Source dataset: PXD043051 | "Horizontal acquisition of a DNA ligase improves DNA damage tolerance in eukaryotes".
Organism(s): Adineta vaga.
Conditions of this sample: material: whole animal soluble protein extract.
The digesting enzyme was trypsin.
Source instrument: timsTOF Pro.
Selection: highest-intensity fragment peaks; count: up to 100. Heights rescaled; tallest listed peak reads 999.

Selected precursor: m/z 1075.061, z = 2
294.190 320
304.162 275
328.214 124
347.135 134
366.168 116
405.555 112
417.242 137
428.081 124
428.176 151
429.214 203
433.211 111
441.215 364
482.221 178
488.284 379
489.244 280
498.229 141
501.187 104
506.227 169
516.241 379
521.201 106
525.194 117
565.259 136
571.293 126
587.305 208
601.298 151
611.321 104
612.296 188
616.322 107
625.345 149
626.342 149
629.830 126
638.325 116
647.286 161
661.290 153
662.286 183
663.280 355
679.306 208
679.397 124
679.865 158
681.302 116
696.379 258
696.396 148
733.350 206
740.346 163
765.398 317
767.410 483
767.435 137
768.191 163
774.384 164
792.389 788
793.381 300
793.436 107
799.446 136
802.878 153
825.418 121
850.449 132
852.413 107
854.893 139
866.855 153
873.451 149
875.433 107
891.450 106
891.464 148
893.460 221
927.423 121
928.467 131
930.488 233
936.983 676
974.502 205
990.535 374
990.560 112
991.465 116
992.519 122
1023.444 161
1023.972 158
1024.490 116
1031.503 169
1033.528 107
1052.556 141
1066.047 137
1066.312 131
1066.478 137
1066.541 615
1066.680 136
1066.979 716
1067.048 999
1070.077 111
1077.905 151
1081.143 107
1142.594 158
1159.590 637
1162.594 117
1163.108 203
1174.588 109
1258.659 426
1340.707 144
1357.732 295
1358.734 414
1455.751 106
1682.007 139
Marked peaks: 304.162: y2, 417.242: y3, 488.284: y4, 625.345: y5, 696.379: y6, 767.410: y7, 930.488: y8, 1159.590: y10, 1258.659: y11, 629.830: y11²⁺, 1357.732: y12, 893.460: y16²⁺, 936.983: y17²⁺, 565.259: b5, 679.306: b6, 792.389: b7, 891.464: b8, 990.535: b9, 571.293: y10-H2O²⁺, 1340.707: y12-NH3, 928.467: y17-NH3²⁺, 433.211: b4-H2O, 661.290: b6-H2O, 662.286: b6-NH3, 774.384: b7-H2O, 873.451: b8-H2O, 1066.047: precursor-H2O²⁺, 1066.541: precursor-NH3²⁺, 1067.048: precursor-NH3²⁺ iso1, 1358.734: y12 iso1
Shortlist:
1. YLSSNNIVVQTYAAHAIER [0.99]
Mods: none | Molecular formula: C95H149N27O30 | Calculated monoisotopic mass: 2148.0964 Da | Explained intensity: 44% | Bond coverage: 14 of 18 | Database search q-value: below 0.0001 | Observed mass: 2148.107 Da | Residues whose order the peaks leave open: Y1-L2, S4-N5, Q10-T11, E18-R19